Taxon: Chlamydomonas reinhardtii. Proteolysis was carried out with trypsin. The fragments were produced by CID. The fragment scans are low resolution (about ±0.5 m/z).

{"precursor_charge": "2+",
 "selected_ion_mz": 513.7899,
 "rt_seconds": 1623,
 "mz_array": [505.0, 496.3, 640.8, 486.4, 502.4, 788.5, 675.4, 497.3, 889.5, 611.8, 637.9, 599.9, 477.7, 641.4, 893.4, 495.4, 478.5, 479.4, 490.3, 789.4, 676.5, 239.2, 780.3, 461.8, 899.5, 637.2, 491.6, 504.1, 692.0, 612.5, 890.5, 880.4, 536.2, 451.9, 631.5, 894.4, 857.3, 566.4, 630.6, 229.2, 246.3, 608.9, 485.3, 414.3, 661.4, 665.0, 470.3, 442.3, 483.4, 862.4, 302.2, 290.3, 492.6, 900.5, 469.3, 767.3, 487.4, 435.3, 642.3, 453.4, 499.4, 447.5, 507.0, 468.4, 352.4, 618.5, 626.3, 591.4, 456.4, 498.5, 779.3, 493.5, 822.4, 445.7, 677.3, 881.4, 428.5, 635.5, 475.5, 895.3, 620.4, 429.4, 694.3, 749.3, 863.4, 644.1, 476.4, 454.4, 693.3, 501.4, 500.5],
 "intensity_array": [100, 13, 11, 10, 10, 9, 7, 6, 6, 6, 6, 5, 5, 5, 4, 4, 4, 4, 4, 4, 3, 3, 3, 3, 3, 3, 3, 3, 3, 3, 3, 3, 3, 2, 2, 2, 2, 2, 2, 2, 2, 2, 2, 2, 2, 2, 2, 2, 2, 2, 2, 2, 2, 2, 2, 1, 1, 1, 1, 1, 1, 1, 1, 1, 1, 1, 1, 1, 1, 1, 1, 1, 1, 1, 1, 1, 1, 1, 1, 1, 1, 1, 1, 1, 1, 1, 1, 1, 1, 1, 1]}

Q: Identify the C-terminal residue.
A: Lysine, symbol K.

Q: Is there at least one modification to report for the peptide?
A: No modifications to list.

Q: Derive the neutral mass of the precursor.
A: Applying (m/z − 1.00728) × 2 yields 1025.565 Da.

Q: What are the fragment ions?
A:
| m/z | ion |
|---|---|
| 675.4 | y6 |
| 788.5 | y7 +L |
| 889.5 | y8 +T |
| 239.2 | b2 +HT |
| 880.4 | b8 |
| 505.0 | precursor-18^2+ |
| 676.5 | y6 isotope |
| 789.4 | y7 isotope |
| 881.4 | b8 isotope |
| 890.5 | y8 isotope |

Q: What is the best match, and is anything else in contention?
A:
1. HTLPNGFLK (0.95)

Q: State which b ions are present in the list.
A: b2 and b8.